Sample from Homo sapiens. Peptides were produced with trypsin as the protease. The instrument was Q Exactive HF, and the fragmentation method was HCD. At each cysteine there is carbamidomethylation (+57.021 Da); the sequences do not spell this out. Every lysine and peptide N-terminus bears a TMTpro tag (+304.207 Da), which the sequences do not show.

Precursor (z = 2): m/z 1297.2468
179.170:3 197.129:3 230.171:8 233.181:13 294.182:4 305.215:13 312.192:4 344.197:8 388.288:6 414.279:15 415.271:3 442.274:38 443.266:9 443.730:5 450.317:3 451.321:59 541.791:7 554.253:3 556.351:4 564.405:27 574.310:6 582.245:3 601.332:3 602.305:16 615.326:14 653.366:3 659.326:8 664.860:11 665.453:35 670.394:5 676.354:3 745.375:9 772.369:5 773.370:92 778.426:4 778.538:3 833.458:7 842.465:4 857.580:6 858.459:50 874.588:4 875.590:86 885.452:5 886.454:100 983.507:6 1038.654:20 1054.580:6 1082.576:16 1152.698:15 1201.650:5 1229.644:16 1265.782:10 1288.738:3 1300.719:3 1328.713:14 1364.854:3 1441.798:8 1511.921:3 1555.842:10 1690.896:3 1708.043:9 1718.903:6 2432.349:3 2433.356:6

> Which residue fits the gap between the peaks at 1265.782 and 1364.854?
The distance between the peaks is 99.072, which fits the residue mass of valine (V), 99.068.

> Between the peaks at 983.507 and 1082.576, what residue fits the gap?
The spacing of 99.069 matches valine (V), whose residue mass is 99.068.

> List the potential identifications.
HCGNIPVFVINYPLTLK
Confidence in the match: 99%

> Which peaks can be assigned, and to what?
197.129 internal PV; 294.182 internal PLT-H2O; 305.215 whole tag; 312.192 internal PLT; 344.197 internal PVF; 414.279 a1; 442.274 b1; 443.266 internal PVFV; 451.321 y1; 556.351 internal PVFVI; 564.405 y2; 574.310 a2; 602.305 b2; 615.326 b8(2+); 659.326 b3; 664.860 b9(2+); 665.453 y3; 670.394 internal PVFVIN; 745.375 a4; 773.370 b4; 778.426 b11(2+); 778.538 y4; 857.580 y5-H2O; 858.459 a5; 875.590 y5; 886.454 b5; 983.507 b6; 1038.654 y6; 1054.580 a7; 1082.576 b7; 1152.698 y7; 1201.650 a8; 1229.644 b8; 1265.782 y8; 1288.738 parent-NH3(2+); 1300.719 a9; 1328.713 b9; 1364.854 y9; 1441.798 b10; 1511.921 y10; 1555.842 b11; 1708.043 y12; 1718.903 b12

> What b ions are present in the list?
b1, b2, b3, b4, b5, b6, b7, b8, b9, b10, b11 and b12.

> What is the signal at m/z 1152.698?
The m/z 1152.698 peak is y7, meaning the last 7 residues (NYPLTLK), charge 1+.